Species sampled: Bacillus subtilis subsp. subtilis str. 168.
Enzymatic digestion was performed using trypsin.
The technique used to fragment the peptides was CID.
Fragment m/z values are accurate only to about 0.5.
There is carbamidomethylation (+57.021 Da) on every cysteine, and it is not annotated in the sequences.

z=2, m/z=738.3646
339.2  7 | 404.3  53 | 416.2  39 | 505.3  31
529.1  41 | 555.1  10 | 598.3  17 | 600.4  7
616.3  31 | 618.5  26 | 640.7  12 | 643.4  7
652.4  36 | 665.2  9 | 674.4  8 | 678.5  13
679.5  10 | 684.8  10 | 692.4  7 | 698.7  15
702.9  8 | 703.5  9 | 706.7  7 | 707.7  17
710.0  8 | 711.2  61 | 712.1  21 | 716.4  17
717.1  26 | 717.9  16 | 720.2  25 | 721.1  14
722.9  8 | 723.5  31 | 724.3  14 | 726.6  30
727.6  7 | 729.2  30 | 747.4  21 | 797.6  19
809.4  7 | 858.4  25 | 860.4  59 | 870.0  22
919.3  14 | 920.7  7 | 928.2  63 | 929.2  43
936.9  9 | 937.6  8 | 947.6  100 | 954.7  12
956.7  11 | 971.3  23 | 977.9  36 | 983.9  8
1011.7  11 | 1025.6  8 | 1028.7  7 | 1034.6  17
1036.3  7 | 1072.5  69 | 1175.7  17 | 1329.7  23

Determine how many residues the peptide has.
A total of 13 residues.

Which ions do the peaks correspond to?
| m/z | ion |
|---|---|
| 947.6 | y9 |
| 1072.5 | b9 |
| 860.4 | y8 |
| 404.3 | y4 |
| 529.1 | b4 |
| 416.2 | b3 |
| 652.4 | y12(2+) |
| 505.3 | y5 |
| 616.3 | b5 |
| 729.2 | p-H2O(2+) |
| 618.5 | y6 |
| 858.4 | b7 |
| 1329.7 | b12 |
| 747.4 | y7 |
| 1175.7 | y11 |
| 598.3 | b5-H2O |
| 600.4 | y6-H2O |
| 643.4 | y12-H2O(2+) |

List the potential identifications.
[Carbamyl]-EQDLSIELTDAAK - 90%